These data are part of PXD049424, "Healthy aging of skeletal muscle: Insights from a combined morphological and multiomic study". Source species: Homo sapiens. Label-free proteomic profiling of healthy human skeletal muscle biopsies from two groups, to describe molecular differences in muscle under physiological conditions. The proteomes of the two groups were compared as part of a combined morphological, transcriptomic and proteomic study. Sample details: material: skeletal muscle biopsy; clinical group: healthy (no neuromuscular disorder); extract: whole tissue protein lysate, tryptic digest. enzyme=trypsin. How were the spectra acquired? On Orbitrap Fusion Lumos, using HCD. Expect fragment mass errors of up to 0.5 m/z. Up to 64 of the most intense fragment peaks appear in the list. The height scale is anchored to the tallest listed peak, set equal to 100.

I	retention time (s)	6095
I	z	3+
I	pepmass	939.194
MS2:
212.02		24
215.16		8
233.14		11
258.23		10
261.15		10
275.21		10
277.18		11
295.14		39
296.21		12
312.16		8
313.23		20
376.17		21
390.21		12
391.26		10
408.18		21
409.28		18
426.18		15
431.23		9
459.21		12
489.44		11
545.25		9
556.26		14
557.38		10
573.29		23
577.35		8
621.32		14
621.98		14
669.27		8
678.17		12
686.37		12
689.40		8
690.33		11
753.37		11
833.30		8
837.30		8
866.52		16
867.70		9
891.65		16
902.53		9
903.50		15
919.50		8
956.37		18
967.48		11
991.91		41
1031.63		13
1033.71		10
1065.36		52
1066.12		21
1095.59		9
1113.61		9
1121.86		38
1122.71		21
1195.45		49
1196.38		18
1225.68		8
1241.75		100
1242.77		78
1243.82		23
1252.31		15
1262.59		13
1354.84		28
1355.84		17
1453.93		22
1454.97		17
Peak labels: {"y2 +QK": 275.21, "y3 +T": 376.17, "y4 +L": 489.44, "y6 +SL": 689.40, "y8 +DV": 903.50, "y9 +K": 1031.63, "y11 +PL": 1241.75, "y12 +I": 1354.84, "y12++": 678.17, "y13 +V": 1453.93, "y16++ +NDV": 891.65, "y18++ +AE": 991.91, "y19++ +F": 1065.36, "y20++ +I": 1121.86, "y21++ +F": 1195.45, "b2 +NP": 212.02, "b3 +T": 313.23, "b4 +L": 426.18, "b5 +F": 573.29, "b6 +I": 686.37, "b11": 1262.59, "b3-H2O": 295.14, "b5-NH3": 556.26, "y17++ or b17++": 956.37, "y11 13C": 1242.77, "y12 13C": 1355.84, "y13 13C": 1454.97}
Best match: NPTLFIFAENDVVIPLKDVSLLTQK at M+1
Estimated probability: 0.85
Modifications: none | Explained intensity: 62% | Bonds covered: 17 of 24 | Protein: Carboxymethylenebutenolidase homolog (CMBL, Q96DG6) | Organism: Homo sapiens | Measured neutral mass: 2814.560 Da (M+1 peak) | Residues whose order the peaks leave open: N1-P2, A8-E9, N10-D11, P15-L16, D18-V19, S20-L21, Q24-K25